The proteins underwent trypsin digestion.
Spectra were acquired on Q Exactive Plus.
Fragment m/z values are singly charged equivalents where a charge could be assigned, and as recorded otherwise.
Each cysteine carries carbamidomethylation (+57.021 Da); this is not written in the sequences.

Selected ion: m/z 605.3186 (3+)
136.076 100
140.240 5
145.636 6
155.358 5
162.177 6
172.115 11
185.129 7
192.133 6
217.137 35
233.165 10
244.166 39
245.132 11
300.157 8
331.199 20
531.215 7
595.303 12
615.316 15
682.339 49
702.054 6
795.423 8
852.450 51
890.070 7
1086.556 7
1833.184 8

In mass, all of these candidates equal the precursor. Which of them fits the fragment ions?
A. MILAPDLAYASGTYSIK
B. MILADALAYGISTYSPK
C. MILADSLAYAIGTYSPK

Result: B, MILADALAYGISTYSPK.

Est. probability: 99%
Annotated peaks: imm. Y (136.076), LA internal (185.129), a2 (217.137), y2 (244.166), b2 (245.132), LAD internal (300.157), y3 (331.199), y5 (595.303), b6 (615.316), y6 (682.339), y7 (795.423), y8 (852.450), y10 (1086.556)